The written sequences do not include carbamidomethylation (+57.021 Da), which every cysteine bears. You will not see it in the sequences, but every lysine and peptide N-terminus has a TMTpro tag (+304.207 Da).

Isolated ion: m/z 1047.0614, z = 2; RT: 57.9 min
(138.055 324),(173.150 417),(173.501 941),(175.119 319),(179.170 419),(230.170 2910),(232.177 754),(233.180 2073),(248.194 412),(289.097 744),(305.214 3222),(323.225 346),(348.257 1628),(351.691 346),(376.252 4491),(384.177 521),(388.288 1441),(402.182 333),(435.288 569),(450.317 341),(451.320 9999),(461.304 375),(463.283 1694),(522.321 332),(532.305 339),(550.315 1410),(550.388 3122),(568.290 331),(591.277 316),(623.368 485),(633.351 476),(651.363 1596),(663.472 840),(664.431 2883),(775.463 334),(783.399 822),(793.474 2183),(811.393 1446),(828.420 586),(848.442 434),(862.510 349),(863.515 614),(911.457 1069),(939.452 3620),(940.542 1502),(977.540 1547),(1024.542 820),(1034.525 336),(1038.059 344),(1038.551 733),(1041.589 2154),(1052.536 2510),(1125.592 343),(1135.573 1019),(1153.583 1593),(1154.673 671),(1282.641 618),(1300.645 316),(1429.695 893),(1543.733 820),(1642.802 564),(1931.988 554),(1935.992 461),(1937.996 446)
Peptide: ASSTCQLTFENVK
ID confidence: firm, 99%
Precursor error: -1.8 ppm
Share of listed intensity explained: 76%
Bond coverage: 12 of 12
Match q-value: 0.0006
From protein: Short/branched chain specific acyl-CoA dehydrogenase, mitochondrial (Acadsb, P70584)
Species: Rattus norvegicus
Assigned peaks: internal CQ 289.097; intact tag 305.214; a1 348.257; b1 376.252; internal CQL 402.182; a2 435.288; y1 451.320; b2 463.283; a3 522.321; b3-18 532.305; b3 550.315; y2 550.388; a4 623.368; b4-18 633.351; b4 651.363; y3 664.431; y4-18 775.463; a5 783.399; y4 793.474; b5 811.393; a6 911.457; b6 939.452; y5 940.542; a7 1024.542; b7-18 1034.525; parent-18^2 1038.059; parent-17^2 1038.551; y6 1041.589; b7 1052.536; a8 1125.592; b8-18 1135.573; b8 1153.583; y7 1154.673; b9-18 1282.641; b9 1300.645; b10 1429.695; b11 1543.733; b12 1642.802

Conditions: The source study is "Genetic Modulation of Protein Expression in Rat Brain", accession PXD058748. Taxon: Rattus norvegicus. Sample details: material: whole brain. The protease here was trypsin. The instrument in this experiment was Orbitrap Fusion; ions were fragmented by HCD.